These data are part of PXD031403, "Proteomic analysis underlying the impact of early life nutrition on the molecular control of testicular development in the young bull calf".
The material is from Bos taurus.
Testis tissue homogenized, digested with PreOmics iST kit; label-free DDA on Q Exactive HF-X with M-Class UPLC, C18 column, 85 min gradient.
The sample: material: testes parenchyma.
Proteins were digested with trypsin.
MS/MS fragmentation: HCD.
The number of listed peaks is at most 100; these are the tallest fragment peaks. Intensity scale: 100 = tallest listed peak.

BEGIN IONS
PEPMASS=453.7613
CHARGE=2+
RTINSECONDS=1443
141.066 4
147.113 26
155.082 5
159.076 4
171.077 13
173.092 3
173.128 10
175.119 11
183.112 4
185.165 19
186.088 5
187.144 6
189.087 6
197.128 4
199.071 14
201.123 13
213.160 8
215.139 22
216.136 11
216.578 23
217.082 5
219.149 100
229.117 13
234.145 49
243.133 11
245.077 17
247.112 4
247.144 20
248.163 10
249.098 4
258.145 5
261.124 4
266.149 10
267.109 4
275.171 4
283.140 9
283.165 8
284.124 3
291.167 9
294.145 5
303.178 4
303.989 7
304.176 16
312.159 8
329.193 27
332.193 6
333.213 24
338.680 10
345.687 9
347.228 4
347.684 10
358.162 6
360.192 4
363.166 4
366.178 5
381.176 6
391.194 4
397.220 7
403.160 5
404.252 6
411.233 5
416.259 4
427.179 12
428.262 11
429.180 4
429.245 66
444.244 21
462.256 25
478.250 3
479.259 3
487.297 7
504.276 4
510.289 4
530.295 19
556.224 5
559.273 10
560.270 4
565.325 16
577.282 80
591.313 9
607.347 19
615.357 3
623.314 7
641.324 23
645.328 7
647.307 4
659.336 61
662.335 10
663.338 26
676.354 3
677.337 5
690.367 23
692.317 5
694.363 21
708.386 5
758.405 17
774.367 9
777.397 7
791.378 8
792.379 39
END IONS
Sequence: LVEHVPGR, very likely, 90%
Theoretical neutral mass: 905.5083 Da
Matched intensity: 13%
Protein match: Basement membrane-specific heparan sulfate proteoglycan core protein (LAMA1, F1MEG3)
Position in protein: 56-63
Taxon: Bos taurus
Neutral mass: 905.508 Da
Residues the ladder does not order: P6-G7
Ions assigned: [(175.119, "y(1)+"), (185.165, "a(2)+"), (213.160, "b(2)+"), (283.165, "y(5)++"), (329.193, "y(3)+"), (338.680, "y(6)-H2O++"), (347.684, "y(6)++"), (397.220, "y(7)++"), (411.233, "y(4)-NH3+"), (428.262, "y(4)+"), (479.259, "b(4)+"), (565.325, "y(5)+"), (676.354, "y(6)-H2O+"), (677.337, "y(6)-NH3+"), (694.363, "y(6)+")]
Likely also present: FVETPGQK (2+, m/z 453.24): y(1)+ 147.113, b(2)+ 247.144, y(2)+ 275.171, y(3)+ 332.193, y(4)+ 429.245, y(5)+ 530.295, y(6)+ 659.336, y(7)+ 758.405